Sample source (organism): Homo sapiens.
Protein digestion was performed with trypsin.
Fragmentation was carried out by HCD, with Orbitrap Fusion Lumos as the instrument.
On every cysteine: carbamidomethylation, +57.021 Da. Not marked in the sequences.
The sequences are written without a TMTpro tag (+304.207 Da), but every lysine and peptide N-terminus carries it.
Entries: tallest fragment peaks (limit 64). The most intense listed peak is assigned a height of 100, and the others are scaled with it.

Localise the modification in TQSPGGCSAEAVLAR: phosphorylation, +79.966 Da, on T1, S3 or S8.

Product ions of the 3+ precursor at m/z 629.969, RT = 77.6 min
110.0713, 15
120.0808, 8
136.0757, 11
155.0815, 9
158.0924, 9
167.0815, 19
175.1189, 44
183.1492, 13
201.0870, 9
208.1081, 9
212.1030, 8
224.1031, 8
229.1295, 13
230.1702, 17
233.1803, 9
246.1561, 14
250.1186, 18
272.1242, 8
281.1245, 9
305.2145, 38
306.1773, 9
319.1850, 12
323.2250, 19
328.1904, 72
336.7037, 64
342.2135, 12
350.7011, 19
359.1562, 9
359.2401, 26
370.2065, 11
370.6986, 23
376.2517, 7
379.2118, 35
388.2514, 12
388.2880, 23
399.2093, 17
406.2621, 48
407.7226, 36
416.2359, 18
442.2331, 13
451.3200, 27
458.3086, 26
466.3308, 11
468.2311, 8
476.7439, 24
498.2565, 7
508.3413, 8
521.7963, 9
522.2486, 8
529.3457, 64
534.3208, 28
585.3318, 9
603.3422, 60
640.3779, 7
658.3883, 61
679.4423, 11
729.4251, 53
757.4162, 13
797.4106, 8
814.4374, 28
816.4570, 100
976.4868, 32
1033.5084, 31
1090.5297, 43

Ion(s) b1 at 406.2621 and b2 at 534.3208: match for S3, no match for T1. Evidence: y8 at 816.4570, y9 at 976.4868 and y11 at 1090.5297. Fits S3. Does not fit S8. It is on S3, making the peptide TQS[Phospho]PGGCSAEAVLAR.

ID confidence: 99%
Annotation: 155.08 -> PG internal, 158.09 -> y1-NH3, 175.12 -> y1, 201.09 -> AE internal, 212.10 -> PGG internal, 229.13 -> y2-NH3, 246.16 -> y2, 272.12 -> AEA internal, 305.21 -> cleaved tag, 342.21 -> y3-NH3, 359.16 -> SAEA internal, 359.24 -> y3, 406.26 -> b1, 458.31 -> y4, 529.35 -> y5, 534.32 -> b2, 603.34 -> b3-H3PO4, 640.38 -> y6-H2O, 658.39 -> y6, 729.43 -> y7, 757.42 -> b5-H3PO4, 814.44 -> b6-H3PO4, 816.46 -> y8, 976.49 -> y9, 1033.51 -> y10, 1090.53 -> y11